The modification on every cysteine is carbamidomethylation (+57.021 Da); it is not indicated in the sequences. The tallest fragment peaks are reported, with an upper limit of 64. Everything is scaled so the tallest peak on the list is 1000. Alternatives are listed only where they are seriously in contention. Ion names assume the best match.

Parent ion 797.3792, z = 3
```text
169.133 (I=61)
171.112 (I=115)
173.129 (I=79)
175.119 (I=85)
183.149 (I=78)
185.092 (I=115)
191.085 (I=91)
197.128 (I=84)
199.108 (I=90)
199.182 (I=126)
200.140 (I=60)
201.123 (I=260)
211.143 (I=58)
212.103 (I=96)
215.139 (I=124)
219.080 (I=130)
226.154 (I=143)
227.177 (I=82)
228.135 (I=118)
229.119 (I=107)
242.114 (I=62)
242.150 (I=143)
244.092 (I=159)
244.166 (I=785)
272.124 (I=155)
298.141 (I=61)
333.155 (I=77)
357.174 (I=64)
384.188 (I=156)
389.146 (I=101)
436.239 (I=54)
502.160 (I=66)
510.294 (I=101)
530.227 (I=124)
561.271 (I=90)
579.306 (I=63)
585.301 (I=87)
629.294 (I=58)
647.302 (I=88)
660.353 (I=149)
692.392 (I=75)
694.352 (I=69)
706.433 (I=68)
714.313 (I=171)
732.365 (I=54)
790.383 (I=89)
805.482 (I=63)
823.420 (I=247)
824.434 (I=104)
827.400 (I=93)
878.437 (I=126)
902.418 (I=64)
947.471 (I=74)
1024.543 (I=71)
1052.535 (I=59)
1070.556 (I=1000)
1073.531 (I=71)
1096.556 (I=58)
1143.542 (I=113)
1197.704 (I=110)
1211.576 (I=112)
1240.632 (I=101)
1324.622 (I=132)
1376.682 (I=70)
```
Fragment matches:
y2 +PK	244.166
y6	660.353
y7 +Y	823.420
y10 +DCL	1211.576
y11 +L	1324.622
b2 +SM	219.080
b6	647.302
y2-H2O	226.154
y20-NH3^2	1143.542
b5-H2O	530.227
b6-H2O	629.294
a2	191.085
internal-QGF	333.155
internal-LDC	389.146
Candidate sequences:
- SMVTEVSQGFLDCLYSTEVPK [fairly confident]
Modifications: only the fixed ones
Calculated mass: 2389.1181 Da
Explained intensity: 30%
Bonds covered: 7 of 20
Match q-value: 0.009
Species: Danio rerio
Neutral mass: 2389.116 Da
Residues whose order the peaks leave open: S1-M2, V3-V6, S7-F10, D12-L14, S16-V19, P20-K21

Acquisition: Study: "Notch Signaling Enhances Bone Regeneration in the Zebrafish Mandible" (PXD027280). The material is from Danio rerio. The protease here was trypsin. For these measurements the instrument was Q Exactive HF. Note that fragments of known charge are reported as if singly charged.